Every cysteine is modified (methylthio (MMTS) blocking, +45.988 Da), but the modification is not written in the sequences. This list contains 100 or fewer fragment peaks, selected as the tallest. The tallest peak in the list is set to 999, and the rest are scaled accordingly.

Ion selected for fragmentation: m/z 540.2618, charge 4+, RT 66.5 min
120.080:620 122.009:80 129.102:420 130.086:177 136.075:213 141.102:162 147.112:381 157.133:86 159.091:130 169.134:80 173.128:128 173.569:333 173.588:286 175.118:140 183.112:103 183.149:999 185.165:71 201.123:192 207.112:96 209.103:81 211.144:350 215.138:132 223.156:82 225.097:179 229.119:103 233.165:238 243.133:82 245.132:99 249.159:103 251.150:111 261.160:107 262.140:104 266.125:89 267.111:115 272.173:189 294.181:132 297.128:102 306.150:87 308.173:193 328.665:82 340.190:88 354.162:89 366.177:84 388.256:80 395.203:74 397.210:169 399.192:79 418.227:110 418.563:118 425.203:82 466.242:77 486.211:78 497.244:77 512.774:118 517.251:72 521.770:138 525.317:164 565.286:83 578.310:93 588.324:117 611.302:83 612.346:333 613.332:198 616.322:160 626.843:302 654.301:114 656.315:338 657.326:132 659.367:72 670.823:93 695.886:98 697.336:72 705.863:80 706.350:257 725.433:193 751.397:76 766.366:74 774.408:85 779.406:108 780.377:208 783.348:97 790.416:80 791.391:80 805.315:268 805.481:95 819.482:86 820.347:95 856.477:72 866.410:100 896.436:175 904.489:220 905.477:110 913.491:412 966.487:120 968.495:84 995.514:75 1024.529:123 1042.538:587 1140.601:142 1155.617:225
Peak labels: 147.11 y1 +K, 388.26 y3 +QL, 525.32 y4 +H, 612.35 y5 +S, 725.43 y6 +L, 856.48 y7 +M, 913.49 y8 +G, 1042.54 y9 +E, 521.77 y9^2, 1155.62 y10 +I, 578.31 y10^2, 626.84 y11^2 +P, 418.23 y11^3, 308.17 b3 +VAH, 395.20 b4 +S, 656.32 b6 +FN, 328.67 b6^2, 805.32 b7 +C, 129.10 y1-H2O, 130.09 y1-NH3, 1024.53 y9-H2O, 512.77 y9-H2O^2, 397.21 internal PIEG, 466.24 internal LSHQ, 486.21 internal HSFN, 120.08 immonium F, 418.56 y11^3 M+1
ID: VAHSFNCTPIEGMLSHQLK (prob. 99%)
Modifications: only the fixed ones | Chemical formula: C93H148N26O27S3 | Calculated mass: 2157.0169 Da | Matched intensity: 38% | Backbone bonds with an ion: 14 of 18 | Neutral mass: 2157.018 Da

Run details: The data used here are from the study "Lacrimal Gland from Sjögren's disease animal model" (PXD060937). The origin of the sample is Mus musculus. Conditions of this sample: material: lacrimal gland; strain: NOR/LtJ (NOD-derived); health: Sjögren's disease model (dry eye); time: 38 weeks of age; extract: urea lysate, S-Trap tryptic digest. Protease: trypsin. MS2 spectra: HCD, acquired on Orbitrap Fusion ETD.